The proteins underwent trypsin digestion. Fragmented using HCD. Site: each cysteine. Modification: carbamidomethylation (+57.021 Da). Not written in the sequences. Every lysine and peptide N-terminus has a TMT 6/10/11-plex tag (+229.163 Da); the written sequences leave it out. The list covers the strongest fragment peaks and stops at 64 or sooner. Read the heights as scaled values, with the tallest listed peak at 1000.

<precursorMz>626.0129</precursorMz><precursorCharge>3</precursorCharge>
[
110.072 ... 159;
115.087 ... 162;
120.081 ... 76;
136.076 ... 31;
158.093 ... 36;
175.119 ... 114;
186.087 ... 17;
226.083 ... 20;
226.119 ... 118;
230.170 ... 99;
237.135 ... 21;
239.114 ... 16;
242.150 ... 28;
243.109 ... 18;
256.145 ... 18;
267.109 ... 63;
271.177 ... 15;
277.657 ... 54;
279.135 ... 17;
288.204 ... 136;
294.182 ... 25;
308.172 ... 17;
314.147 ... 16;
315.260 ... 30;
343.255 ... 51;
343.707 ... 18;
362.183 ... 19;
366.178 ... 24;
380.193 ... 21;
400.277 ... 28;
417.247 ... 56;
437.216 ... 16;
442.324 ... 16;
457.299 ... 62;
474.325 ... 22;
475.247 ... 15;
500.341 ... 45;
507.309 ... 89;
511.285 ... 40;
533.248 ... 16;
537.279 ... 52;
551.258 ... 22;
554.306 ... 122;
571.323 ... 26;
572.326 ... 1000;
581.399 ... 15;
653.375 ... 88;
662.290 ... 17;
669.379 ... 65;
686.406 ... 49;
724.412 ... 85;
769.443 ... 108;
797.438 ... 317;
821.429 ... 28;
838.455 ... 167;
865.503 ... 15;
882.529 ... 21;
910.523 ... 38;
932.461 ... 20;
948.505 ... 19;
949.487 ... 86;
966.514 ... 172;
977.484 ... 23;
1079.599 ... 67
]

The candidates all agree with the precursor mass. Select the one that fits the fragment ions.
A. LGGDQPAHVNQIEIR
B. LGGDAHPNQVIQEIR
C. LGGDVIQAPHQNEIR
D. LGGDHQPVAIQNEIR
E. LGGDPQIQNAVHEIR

Pick E, LGGDPQIQNAVHEIR.

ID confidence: confident, 99%
Ion assignments: 110.072 (immonium H), 158.093 (y1-NH3), 175.119 (y1), 186.087 (int. NA), 226.119 (int. PQ), 230.170 (intact tag), 237.135 (int. VH), 239.114 (int. HE-CO), 242.150 (int. QI), 243.109 (int. QN), 267.109 (int. HE), 271.177 (y2-NH3), 277.657 (y4++), 288.204 (y2), 308.172 (int. AVH), 314.147 (int. QNA), 315.260 (a1), 343.255 (b1), 362.183 (int. HEI-H2O), 366.178 (int. VHE), 380.193 (int. HEI), 400.277 (b2), 417.247 (y3), 437.216 (int. AVHE), 457.299 (b3), 475.247 (y8-NH3++), 537.279 (y4-NH3), 554.306 (y4), 572.326 (b4), 653.375 (y5), 669.379 (b5), 724.412 (y6), 769.443 (a6), 797.438 (b6), 821.429 (y7-NH3), 838.455 (y7), 882.529 (a7), 910.523 (b7), 948.505 (y8-H2O), 949.487 (y8-NH3), 966.514 (y8), 1079.599 (y9)